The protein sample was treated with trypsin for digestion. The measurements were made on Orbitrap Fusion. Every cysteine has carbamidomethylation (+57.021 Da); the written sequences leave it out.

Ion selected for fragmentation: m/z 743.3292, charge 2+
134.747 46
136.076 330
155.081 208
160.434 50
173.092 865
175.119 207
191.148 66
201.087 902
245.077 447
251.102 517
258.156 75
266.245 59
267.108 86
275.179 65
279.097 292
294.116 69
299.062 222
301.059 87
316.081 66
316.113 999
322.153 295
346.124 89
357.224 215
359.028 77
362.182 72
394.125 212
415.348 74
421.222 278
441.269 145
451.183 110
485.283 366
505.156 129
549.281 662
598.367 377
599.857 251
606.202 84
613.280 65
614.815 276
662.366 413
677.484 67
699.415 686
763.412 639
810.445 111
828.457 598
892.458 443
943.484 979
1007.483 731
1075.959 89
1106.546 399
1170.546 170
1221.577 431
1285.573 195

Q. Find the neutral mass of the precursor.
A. The neutral mass is 1484.644 Da, from (m/z − 1.00728) × 2.

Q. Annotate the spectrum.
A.
m/z 175.119: y1 +R
m/z 322.153: y2 +M(+15.99)
m/z 421.222: y3 +V
m/z 549.281: y4 +Q
m/z 662.366: y5 +L
m/z 763.412: y6 +T
m/z 892.458: y7 +E
m/z 1007.483: y8 +D
m/z 1170.546: y9 +Y
m/z 1285.573: y10 +D
m/z 201.087: b2 +AE
m/z 316.113: b3 +D
m/z 258.156: y2-CH4SO
m/z 357.224: y3-CH4SO
m/z 485.283: y4-CH4SO
m/z 598.367: y5-CH4SO
m/z 699.415: y6-CH4SO
m/z 828.457: y7-CH4SO
m/z 943.484: y8-CH4SO
m/z 1106.546: y9-CH4SO
m/z 1221.577: y10-CH4SO
m/z 173.092: a2
m/z 245.077: int ED
m/z 251.102: int DY-CO
m/z 279.097: int DY
m/z 346.124: int DET
m/z 394.125: int DYD
m/z 136.076: imm Y

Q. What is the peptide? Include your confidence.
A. AEDYDETLQVM(+15.99)R (confidence 99%)

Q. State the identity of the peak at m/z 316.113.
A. mz=316.113; ion=b3; description=the first 3 residues (AED), charge 1+

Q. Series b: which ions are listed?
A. b2 and b3.

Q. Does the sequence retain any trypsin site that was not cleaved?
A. No site was missed.